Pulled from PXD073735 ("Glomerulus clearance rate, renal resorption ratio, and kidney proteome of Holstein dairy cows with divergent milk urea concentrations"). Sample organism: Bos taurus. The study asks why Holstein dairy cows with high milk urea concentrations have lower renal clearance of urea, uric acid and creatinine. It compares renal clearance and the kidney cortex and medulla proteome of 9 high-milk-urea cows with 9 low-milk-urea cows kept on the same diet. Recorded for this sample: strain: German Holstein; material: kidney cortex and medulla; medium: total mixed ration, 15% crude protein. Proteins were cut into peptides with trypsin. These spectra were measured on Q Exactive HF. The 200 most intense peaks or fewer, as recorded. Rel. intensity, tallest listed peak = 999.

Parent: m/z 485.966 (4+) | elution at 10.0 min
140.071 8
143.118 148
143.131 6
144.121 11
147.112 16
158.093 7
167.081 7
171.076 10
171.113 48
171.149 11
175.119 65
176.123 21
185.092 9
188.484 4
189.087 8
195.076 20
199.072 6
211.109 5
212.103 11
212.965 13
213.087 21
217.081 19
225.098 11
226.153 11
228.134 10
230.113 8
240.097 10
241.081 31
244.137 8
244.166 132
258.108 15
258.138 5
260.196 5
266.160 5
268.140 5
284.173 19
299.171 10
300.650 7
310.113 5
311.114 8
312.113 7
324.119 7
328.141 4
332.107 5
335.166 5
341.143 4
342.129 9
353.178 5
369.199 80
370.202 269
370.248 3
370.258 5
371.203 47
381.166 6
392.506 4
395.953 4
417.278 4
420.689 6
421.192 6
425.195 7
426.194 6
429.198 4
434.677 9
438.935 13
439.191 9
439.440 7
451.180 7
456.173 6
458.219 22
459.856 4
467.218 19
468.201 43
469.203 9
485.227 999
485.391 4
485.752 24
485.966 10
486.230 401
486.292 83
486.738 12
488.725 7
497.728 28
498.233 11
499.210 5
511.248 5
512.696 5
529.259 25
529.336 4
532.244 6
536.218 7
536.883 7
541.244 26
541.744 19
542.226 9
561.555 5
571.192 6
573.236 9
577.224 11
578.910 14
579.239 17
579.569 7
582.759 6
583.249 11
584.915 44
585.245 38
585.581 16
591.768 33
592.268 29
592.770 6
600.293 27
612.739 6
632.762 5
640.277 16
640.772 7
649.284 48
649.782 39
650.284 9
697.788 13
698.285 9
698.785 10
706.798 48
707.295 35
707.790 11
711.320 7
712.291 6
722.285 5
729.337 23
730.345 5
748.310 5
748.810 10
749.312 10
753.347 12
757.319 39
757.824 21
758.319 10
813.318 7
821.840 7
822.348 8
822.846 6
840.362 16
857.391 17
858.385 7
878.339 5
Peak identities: y1 at 147.112, y2 at 284.173, y3 at 458.219, y5 at 600.293, y5++ at 300.650, y6 at 729.337, y7 at 857.391, y7++ at 429.198, y8++ at 497.728, y9++ at 541.244, y10++ at 591.768, y11++ at 649.284, y13++ at 757.319, y14++ at 821.840, b2 at 171.113, b3 at 299.171, b5 at 529.259, b13++ at 706.798, y2-H2O at 266.160, y6-H2O at 711.320, y7-NH3 at 840.362, y7-NH3++ at 420.689, y8-H2O++ at 488.725, y9-H2O++ at 532.244, y10-H2O++ at 582.759, y11-H2O++ at 640.277, y13-H2O++ at 748.310, y13-NH3++ at 748.810, b5-H2O at 511.248, b13-H2O++ at 697.788, a2 at 143.118, precursor++++ at 485.966, TDD internal at 332.107, a2 iso1 at 144.121, y7-NH3++ iso1 at 421.192, y8++ iso1 at 498.233, y9++ iso1 at 541.744, y10++ iso1 at 592.268, y10++ iso2 at 592.770, y11++ iso1 at 649.782, y11++ iso2 at 650.284, b13-H2O++ iso1 at 698.285, b13-H2O++ iso2 at 698.785, b13++ iso1 at 707.295, b13++ iso2 at 707.790, y6 iso1 at 730.345, y13-NH3++ iso1 at 749.312, y13++ iso1 at 757.824, y13++ iso2 at 758.319, y14++ iso1 at 822.348, y14++ iso2 at 822.846
Leading candidate: AVQETDDTSHQEAAC(+71.04)HK (very strong)
Chemical formula: C77H121N25O32S; Theoretical neutral mass: 1939.8330 Da; Share of listed intensity explained: 25%; Cleavages seen: 15 of 16; Protein: Alpha-1-antiproteinase (SERPINA1, P34955); Measured neutral mass: 1939.835 Da; Cleavage: one end was not made by the enzyme; Order taken from the database: A1-V2